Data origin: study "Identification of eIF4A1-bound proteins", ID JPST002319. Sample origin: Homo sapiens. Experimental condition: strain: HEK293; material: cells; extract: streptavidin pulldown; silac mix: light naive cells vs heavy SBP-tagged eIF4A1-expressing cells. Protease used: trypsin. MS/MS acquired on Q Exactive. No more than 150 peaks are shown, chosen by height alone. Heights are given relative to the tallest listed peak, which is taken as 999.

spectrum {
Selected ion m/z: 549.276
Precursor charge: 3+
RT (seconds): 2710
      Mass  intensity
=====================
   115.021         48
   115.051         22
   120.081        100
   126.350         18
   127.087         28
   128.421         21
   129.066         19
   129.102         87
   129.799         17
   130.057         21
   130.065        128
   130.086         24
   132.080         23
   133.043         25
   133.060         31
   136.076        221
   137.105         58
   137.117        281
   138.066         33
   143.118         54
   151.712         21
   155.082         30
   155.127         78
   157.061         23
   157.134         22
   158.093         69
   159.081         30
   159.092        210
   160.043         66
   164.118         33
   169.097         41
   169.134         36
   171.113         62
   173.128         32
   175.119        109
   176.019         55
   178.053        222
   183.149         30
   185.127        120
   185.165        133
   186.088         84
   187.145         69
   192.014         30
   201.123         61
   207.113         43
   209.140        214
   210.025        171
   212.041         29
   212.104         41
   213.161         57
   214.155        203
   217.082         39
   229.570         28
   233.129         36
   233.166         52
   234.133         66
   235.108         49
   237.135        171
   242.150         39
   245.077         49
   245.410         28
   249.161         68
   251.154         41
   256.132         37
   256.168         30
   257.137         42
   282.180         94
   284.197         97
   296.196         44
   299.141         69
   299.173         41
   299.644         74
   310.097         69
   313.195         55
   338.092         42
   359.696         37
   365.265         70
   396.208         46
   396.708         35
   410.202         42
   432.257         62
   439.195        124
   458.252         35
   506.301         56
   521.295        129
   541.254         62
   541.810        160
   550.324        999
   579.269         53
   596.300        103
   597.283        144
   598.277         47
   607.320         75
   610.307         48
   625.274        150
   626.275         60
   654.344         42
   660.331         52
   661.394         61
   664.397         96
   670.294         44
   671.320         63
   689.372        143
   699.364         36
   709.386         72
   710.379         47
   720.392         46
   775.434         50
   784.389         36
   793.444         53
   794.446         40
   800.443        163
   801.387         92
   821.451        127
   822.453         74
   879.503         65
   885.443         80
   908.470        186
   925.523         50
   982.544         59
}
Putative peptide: HVSDWLDETNK[+8.0142]GTK[+8.0142], probability 99%
Mods: a heavy SILAC label on K11 and a heavy SILAC label on K14
Monoisotopic mass: 1644.8078 Da
Cleavages seen: 9 of 13
Protein match: Spermatid perinuclear RNA-binding protein (STRBP, Q96SI9)
Species: Homo sapiens
Peak assignments: y1-H2O at 137.117, y1 at 155.127, imm W at 159.092, a2 at 209.140, b2 at 237.135, y5^2 at 282.180, y3 at 313.195, b4 at 439.195, a5 at 597.283, b5 at 625.274, b5+i at 626.275, y6 at 664.397, y7-H2O at 775.434, y7 at 793.444, y7+i at 794.446, y8 at 908.470